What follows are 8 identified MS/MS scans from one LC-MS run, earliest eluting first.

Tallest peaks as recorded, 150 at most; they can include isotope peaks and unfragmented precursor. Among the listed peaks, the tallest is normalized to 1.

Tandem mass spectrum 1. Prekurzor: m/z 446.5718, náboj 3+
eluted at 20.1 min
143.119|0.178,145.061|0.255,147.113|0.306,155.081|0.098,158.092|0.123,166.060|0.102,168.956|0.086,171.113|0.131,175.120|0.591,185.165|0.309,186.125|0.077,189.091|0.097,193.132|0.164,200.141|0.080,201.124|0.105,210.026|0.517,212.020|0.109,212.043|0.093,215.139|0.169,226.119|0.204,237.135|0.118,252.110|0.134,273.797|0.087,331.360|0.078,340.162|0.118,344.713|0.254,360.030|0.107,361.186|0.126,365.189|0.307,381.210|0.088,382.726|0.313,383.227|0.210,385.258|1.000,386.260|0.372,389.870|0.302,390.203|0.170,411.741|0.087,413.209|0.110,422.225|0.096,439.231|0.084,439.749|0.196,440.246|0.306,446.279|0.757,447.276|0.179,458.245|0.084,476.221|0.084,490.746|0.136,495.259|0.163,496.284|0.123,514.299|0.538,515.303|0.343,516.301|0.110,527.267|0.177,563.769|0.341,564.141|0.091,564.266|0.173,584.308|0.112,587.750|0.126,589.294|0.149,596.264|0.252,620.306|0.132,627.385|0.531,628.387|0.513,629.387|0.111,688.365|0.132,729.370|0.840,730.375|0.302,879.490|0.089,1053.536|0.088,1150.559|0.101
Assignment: LGPQNVPHNSFK - 0.90
Formula: C60H92N18O17
Matched intensity: 24%
Peak identities: 147.113 y1+, 381.210 y3+, 495.259 y4+, 729.370 y6+, 365.189 y6++, 584.308 y10++, 389.870 y10+++, 171.113 b2+, 422.225 b8++, 527.267 y9-NH3++, 1150.559 y10-NH3+, 688.365 b7-H2O+, 143.119 a2+, 340.162 internal PQN, 439.231 internal PQNV, 390.203 y10+++ isotope, 730.375 y6+ isotope

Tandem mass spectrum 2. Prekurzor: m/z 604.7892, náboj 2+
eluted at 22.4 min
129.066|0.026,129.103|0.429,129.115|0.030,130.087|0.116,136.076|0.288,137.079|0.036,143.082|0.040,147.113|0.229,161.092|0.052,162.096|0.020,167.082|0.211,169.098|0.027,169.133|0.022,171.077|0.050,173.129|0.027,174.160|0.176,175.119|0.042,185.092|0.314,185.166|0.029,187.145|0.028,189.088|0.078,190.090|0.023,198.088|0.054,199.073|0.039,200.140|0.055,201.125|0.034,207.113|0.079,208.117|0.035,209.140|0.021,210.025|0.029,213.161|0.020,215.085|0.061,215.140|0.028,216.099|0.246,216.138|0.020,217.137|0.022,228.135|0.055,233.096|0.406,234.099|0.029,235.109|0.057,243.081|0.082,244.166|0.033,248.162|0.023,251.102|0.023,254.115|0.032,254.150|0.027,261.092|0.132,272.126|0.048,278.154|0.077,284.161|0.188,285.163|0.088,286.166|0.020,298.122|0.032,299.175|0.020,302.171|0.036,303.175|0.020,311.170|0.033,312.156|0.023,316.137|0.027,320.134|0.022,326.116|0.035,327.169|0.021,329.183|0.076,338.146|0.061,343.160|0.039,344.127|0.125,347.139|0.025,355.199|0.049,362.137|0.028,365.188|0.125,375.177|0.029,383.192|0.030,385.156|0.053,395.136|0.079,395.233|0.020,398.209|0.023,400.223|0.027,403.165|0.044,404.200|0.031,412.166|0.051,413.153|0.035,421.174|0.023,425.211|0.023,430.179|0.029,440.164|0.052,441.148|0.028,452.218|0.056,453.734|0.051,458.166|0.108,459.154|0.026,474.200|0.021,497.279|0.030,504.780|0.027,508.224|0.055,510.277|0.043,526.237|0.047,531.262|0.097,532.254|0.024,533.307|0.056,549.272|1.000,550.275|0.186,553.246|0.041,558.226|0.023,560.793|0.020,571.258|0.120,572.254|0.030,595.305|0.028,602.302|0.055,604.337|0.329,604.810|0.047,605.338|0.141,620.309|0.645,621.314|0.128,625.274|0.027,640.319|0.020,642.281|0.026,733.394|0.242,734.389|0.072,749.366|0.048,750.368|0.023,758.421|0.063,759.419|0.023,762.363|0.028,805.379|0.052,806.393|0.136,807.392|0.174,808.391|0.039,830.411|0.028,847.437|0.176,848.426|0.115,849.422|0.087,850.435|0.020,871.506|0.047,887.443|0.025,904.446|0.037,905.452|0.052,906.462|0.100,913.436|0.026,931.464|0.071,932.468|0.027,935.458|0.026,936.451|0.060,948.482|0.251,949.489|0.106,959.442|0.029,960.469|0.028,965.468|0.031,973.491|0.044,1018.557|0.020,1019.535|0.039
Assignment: EMTNLAPSSMK - 0.99
Formula: C49H85N13O18S2
Matched intensity: 55%
Peak identities: 147.113 y1+, 278.154 y2+, 365.188 y3+, 452.218 y4+, 549.272 y5+, 620.309 y6+, 733.394 y7+, 847.437 y8+, 948.482 y9+, 261.092 b2+, 362.137 b3+, 129.103 y1-H2O+, 130.087 y1-NH3+, 531.262 y5-H2O+, 602.302 y6-H2O+, 830.411 y8-NH3+, 931.464 y9-NH3+, 243.081 b2-H2O+, 344.127 b3-H2O+, 458.166 b4-H2O+, 459.154 b4-NH3+, 571.258 b5-H2O+, 233.096 a2+, 167.082 internal PS-H2O, 169.098 internal AP, 185.092 internal PS, 198.088 internal TN-H2O, 200.140 internal NL-CO, 216.099 internal TN, 228.135 internal NL, 254.115 internal PSS-H2O, 272.126 internal PSS, 311.170 internal TNL-H2O, 329.183 internal TNL, 343.160 internal APSS, 347.139 internal MTN, 400.223 internal TNLA, 403.165 internal PSSM, 234.099 a2+ isotope, 550.275 y5+ isotope, 621.314 y6+ isotope, 932.468 y9-NH3+ isotope, 949.489 y9+ isotope

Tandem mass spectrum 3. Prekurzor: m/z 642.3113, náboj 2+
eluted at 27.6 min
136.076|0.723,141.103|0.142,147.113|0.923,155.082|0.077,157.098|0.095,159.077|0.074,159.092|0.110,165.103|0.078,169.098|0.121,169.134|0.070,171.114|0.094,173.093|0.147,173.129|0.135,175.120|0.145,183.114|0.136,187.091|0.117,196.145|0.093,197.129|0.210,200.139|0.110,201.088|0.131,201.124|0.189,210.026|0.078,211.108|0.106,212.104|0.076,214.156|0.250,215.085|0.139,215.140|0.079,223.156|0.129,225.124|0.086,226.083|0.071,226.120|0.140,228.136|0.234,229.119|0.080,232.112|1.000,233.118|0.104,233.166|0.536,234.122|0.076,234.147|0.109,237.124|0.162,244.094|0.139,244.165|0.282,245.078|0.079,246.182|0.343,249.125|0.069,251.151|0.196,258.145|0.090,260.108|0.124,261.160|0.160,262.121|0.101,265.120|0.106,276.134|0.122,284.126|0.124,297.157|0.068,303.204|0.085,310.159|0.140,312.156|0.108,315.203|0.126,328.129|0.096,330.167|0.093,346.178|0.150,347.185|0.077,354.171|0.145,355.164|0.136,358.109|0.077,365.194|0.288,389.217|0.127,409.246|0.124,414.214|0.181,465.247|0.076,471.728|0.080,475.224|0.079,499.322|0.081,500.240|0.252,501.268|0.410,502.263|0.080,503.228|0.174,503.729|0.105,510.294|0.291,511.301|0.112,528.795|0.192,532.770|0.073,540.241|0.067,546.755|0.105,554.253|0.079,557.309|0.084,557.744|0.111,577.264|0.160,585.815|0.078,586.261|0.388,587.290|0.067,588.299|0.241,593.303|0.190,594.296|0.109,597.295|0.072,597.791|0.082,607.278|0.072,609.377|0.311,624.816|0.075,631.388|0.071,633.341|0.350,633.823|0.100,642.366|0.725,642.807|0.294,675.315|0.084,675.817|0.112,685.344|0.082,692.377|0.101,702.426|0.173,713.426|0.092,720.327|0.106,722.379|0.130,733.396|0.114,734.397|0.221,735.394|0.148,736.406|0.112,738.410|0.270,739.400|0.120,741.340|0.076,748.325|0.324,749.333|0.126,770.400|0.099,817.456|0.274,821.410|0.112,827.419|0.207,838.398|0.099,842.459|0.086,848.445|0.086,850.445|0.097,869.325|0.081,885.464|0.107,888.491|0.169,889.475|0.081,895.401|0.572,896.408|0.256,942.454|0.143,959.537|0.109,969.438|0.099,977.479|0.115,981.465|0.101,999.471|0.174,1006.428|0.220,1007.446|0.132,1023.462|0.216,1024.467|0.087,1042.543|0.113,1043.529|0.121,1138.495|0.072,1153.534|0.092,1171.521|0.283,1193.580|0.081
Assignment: LFQFC[Carbamidomethyl]SPQEK - 0.99
Formula: C58H86N14O17S
Matched intensity: 20%
Peak identities: 147.113 y1+, 501.268 y4+, 588.299 y5+, 748.325 y6+, 895.401 y7+, 1023.462 y8+, 261.160 b2+, 389.217 b3+, 258.145 y2-H2O+, 1006.428 y8-NH3+, 503.228 y8-H2O++, 233.166 a2+, 355.164 internal PQE, 503.729 y8-H2O++ isotope, 749.333 y6+ isotope, 896.408 y7+ isotope, 1024.467 y8+ isotope
Likely also present: QIEAEVDALAPK, 2+, precursor 642.35. Ions: 244.165 y2+, 315.203 y3+, 499.322 y5+, 842.459 y8+, 1042.543 y10+

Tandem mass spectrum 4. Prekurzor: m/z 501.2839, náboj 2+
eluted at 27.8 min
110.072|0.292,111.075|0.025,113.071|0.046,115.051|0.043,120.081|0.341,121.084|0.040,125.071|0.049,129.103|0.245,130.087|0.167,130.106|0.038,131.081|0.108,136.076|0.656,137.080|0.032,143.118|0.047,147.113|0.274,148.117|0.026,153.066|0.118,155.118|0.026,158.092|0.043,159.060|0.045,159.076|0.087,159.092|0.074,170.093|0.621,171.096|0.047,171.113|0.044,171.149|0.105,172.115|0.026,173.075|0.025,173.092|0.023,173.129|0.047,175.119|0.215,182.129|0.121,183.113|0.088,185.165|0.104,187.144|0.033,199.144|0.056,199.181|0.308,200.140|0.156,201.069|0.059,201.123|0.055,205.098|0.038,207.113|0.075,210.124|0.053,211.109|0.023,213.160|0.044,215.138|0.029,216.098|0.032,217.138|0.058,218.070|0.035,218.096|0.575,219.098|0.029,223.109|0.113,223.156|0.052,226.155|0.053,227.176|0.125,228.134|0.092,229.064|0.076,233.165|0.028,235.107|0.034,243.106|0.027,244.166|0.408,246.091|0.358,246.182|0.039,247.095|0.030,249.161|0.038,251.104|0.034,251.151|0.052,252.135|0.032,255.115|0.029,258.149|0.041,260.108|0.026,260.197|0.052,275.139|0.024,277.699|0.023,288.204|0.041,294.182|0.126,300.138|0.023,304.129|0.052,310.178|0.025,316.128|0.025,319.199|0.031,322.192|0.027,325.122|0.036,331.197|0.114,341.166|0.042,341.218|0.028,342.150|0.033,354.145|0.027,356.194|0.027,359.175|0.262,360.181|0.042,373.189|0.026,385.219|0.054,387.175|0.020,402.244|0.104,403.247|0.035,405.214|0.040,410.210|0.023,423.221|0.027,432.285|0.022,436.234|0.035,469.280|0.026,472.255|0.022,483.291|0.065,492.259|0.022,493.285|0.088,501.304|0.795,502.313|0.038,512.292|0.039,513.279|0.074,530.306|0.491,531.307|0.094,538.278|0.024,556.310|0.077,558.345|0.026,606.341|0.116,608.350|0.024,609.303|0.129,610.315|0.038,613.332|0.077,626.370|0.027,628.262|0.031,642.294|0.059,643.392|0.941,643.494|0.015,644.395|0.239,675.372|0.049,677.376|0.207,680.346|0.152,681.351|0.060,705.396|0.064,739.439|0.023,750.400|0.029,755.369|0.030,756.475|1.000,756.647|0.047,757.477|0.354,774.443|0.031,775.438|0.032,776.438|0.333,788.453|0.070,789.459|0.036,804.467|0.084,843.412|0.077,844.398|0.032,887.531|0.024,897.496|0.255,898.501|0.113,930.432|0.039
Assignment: NMLIQNLR - 0.99
Formula: C42H76N14O12S
Matched intensity: 33%
Peak identities: 175.119 y1+, 288.204 y2+, 402.244 y3+, 530.306 y4+, 643.392 y5+, 756.475 y6+, 246.091 b2+, 359.175 b3+, 158.092 y1-NH3+, 385.219 y3-NH3+, 512.292 y4-H2O+, 513.279 y4-NH3+, 626.370 y5-NH3+, 229.064 b2-NH3+, 341.166 b3-H2O+, 342.150 b3-NH3+, 218.096 a2+, 356.194 internal IQN, 469.280 internal LIQN, 219.098 a2+ isotope, 247.095 b2+ isotope, 360.181 b3+ isotope, 403.247 y3+ isotope, 531.307 y4+ isotope, 644.395 y5+ isotope, 757.477 y6+ isotope

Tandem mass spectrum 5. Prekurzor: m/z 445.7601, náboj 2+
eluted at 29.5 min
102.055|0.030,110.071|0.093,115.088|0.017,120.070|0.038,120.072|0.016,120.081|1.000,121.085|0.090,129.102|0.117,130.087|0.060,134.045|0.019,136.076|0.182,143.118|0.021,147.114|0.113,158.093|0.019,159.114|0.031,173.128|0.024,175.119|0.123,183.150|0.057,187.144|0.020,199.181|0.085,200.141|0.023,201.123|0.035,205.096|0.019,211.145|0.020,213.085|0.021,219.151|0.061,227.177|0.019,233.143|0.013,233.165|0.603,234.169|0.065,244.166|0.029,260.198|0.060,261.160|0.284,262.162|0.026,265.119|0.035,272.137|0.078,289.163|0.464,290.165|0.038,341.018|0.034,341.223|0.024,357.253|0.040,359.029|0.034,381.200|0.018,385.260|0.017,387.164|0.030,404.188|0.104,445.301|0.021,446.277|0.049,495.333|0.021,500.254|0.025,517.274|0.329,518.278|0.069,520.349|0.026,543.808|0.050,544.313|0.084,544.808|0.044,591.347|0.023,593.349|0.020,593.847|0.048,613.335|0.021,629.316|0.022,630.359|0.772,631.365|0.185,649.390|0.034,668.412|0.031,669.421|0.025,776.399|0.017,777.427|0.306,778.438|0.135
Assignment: IFILDNR - 0.99
Formula: C41H67N11O11
Matched intensity: 70%
Peak identities: 175.119 y1+, 289.163 y2+, 404.188 y3+, 517.274 y4+, 630.359 y5+, 777.427 y6+, 261.160 b2+, 158.093 y1-NH3+, 272.137 y2-NH3+, 387.164 y3-NH3+, 613.335 y5-NH3+, 233.165 a2+, 199.181 internal IL-CO, 227.177 internal IL, 120.081 immonium F, 121.085 immonium F isotope, 234.169 a2+ isotope, 262.162 b2+ isotope, 290.165 y2+ isotope, 518.278 y4+ isotope, 631.365 y5+ isotope

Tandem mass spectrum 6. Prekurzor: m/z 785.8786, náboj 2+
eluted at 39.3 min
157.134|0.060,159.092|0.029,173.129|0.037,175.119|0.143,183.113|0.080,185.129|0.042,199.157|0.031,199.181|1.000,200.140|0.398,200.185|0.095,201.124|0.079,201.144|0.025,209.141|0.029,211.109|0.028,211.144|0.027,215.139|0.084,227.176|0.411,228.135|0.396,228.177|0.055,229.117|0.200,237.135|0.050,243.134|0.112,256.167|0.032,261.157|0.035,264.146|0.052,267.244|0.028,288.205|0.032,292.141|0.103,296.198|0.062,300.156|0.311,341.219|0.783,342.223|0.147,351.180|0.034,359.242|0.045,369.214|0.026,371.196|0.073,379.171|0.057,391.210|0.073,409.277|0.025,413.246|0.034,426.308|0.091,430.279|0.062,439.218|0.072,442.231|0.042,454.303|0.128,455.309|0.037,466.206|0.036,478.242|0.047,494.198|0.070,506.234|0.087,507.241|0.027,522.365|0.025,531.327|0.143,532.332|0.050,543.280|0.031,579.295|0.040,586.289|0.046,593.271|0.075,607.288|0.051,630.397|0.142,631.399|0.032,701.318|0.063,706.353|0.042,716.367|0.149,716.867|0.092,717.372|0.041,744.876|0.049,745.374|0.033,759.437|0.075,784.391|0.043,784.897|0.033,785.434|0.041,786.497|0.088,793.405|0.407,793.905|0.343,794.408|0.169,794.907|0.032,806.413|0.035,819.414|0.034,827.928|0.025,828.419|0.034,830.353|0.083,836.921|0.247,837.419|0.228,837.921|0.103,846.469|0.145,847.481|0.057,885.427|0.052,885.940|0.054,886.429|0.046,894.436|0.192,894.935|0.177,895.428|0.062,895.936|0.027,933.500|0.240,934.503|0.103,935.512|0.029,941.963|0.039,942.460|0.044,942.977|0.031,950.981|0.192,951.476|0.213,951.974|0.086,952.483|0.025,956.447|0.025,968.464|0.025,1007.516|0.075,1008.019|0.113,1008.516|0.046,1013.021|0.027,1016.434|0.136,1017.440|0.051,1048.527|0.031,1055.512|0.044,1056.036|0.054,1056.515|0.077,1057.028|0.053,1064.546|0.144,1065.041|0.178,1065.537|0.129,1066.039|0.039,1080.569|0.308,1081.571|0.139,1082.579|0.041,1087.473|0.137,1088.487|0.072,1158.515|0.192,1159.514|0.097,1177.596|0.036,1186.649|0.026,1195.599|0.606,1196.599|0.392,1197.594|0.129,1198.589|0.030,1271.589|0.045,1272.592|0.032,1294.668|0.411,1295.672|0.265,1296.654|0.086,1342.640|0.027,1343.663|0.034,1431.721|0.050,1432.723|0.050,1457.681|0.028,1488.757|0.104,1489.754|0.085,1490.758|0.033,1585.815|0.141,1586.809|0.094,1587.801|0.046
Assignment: IDALAAWEDFYEK - 0.90
Formula: C74H103N15O23
Matched intensity: 11%
Peak identities: 439.218 y3+, 586.289 y4+, 701.318 y5+, 830.353 y6+, 1016.434 y7+, 1087.473 y8+, 1158.515 y9+, 1271.589 y10+, 1342.640 y11+, 1457.681 y12+, 229.117 b2+, 300.156 b3+, 413.246 b4+, 211.109 b2-H2O+, 201.124 a2+, 159.092 immonium W, 1017.440 y7+ isotope, 1159.514 y9+ isotope, 1272.592 y10+ isotope

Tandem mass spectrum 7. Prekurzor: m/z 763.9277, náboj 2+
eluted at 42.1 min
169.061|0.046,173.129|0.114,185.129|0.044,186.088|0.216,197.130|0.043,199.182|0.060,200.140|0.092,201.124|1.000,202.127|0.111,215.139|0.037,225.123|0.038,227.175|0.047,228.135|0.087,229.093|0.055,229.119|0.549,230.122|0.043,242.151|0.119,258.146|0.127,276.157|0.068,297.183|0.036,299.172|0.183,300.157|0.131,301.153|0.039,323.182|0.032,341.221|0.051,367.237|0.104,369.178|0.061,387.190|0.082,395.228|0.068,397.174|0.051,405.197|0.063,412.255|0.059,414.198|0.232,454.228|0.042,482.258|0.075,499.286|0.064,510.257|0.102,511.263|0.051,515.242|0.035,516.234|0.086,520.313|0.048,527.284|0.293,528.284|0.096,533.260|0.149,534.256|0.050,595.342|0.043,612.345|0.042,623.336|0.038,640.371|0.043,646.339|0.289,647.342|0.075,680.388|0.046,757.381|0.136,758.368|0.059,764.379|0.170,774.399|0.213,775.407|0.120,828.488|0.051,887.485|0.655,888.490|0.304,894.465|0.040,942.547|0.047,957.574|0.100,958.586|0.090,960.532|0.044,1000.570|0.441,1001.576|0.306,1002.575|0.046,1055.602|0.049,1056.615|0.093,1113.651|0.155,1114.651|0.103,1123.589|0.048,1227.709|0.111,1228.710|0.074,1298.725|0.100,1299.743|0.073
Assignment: DIANLILQLQEEK - 0.99
Formula: C67H115N17O23
Matched intensity: 80%
Peak identities: 276.157 y2+, 405.197 y3+, 533.260 y4+, 646.339 y5+, 774.399 y6+, 887.485 y7+, 1000.570 y8+, 1113.651 y9+, 1227.709 y10+, 1298.725 y11+, 229.119 b2+, 300.157 b3+, 414.198 b4+, 527.284 b5+, 640.371 b6+, 258.146 y2-H2O+, 387.190 y3-H2O+, 515.242 y4-H2O+, 516.234 y4-NH3+, 757.381 y6-NH3+, 397.174 b4-NH3+, 510.257 b5-NH3+, 623.336 b6-NH3+, 201.124 a2+, 499.286 a5+, 185.129 internal IA, 186.088 internal AN, 199.182 internal LI-CO, 200.140 internal NL-CO, 227.175 internal LI, 228.135 internal NL, 242.151 internal LQ, 299.172 internal IAN, 341.221 internal NLI, 412.255 internal IANL, 202.127 a2+ isotope, 230.122 b2+ isotope, 511.263 b5-NH3+ isotope, 528.284 b5+ isotope, 647.342 y5+ isotope, 775.407 y6+ isotope, 888.490 y7+ isotope, 1001.576 y8+ isotope, 1002.575 y8+ 2nd isotope, 1114.651 y9+ isotope, 1228.710 y10+ isotope

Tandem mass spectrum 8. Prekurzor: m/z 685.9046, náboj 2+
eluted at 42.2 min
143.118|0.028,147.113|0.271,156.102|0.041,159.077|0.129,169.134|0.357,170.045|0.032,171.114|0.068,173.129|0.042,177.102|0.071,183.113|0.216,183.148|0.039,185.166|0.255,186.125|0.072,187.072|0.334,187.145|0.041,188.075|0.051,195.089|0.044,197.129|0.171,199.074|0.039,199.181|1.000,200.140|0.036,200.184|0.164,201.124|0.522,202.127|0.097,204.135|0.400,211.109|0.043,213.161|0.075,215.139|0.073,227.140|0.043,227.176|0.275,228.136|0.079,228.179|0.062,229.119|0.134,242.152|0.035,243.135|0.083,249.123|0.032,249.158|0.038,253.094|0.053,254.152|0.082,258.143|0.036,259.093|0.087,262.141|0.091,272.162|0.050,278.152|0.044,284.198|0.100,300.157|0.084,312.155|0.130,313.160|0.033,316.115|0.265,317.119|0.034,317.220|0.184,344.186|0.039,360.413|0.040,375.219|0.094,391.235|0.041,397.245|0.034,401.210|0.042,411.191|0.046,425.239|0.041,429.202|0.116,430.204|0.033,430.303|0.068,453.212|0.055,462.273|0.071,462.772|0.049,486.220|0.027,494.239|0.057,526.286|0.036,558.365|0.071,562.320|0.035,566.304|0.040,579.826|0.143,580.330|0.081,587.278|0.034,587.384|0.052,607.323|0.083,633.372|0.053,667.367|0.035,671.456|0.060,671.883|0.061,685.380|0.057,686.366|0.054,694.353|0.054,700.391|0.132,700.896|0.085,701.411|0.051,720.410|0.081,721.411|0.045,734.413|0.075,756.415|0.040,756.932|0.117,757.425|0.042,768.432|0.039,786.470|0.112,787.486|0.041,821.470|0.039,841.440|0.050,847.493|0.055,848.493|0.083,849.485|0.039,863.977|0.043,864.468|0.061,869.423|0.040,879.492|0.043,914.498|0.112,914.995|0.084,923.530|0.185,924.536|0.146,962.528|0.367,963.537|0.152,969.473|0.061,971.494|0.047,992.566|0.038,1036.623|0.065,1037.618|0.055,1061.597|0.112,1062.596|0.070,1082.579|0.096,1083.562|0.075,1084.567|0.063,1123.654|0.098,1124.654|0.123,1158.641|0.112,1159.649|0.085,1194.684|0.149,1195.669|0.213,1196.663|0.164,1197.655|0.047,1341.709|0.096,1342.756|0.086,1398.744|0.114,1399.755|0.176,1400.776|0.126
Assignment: IVPVDITLELMK - 0.90
Formula: C63H111N13O18S
Matched intensity: 15%
Peak identities: 147.113 y1+, 278.152 y2+, 391.235 y3+, 633.372 y5+, 734.413 y6+, 847.493 y7+, 962.528 y8+, 1061.597 y9+, 1158.641 y10+, 579.826 y10++, 213.161 b2+, 185.166 a2+, 580.330 y10++ isotope, 963.537 y8+ isotope, 1062.596 y9+ isotope, 1159.649 y10+ isotope
Likely also present: ILGEELGFASLHDLQLLGK, 3+, precursor 685.05. Ions: 204.135 y2+, 227.176 b2+, 284.198 b3+, 317.220 y3+, 430.303 y4+, 558.365 y5+, 786.470 y7+, 923.530 y8+, 1036.623 y9+, 1123.654 y10+, 1194.684 y11+

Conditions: Experimental condition: organism: Plasmodium falciparum; strain: NF54; extract: streptavidin pull-down of biotinylated proteins; method: nanoLC-MS/MS Orbitrap Exploris 480 DDA positive mode. Protein digestion was performed with trypsin. Fragmented using HCD.